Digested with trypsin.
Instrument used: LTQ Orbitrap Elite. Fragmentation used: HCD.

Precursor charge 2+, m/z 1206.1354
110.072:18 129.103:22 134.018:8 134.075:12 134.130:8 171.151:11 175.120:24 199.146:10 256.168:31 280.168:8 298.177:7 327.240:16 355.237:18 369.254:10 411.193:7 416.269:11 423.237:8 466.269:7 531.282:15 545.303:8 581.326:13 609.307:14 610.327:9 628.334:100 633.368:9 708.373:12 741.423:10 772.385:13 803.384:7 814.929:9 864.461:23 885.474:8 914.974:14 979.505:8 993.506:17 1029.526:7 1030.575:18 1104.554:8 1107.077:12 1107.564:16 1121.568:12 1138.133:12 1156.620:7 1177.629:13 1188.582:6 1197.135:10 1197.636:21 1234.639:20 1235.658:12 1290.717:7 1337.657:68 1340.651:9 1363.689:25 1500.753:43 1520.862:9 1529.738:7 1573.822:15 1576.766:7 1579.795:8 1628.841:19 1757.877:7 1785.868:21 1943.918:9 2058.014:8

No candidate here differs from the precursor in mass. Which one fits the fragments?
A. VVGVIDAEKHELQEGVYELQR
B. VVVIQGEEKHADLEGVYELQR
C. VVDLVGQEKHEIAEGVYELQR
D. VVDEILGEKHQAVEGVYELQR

A, VVGVIDAEKHELQEGVYELQR.

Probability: 99%
Annotation:
| m/z | ion |
|---|---|
| 1500.75 | y12 |
| 256.17 | b3 |
| 1363.69 | y11 |
| 175.12 | y1 |
| 864.46 | y7 |
| 1197.64 | prec-NH3(2+) |
| 1234.64 | y10 |
| 1628.84 | y13 |
| 1030.58 | b10-H2O |
| 110.07 | immonium H |
| 355.24 | b4 |
| 993.51 | y8 |
| 327.24 | a4 |
| 609.31 | y10-NH3(2+) |
| 914.97 | y15(2+) |
| 1177.63 | b11 |
| 1107.08 | y19(2+) |
| 1121.57 | y9 |
| 708.37 | y5 |
| 416.27 | y3 |
| 171.15 | a2 |
| 1197.14 | prec-H2O(2+) |
| 369.25 | int(VGVI) |
| 199.15 | b2 |
| 814.93 | y13(2+) |
| 545.30 | y4 |
| 1104.55 | y9-NH3 |
| 1156.62 | y20(2+) |
| 1290.72 | b12 |
| 1757.88 | y14 |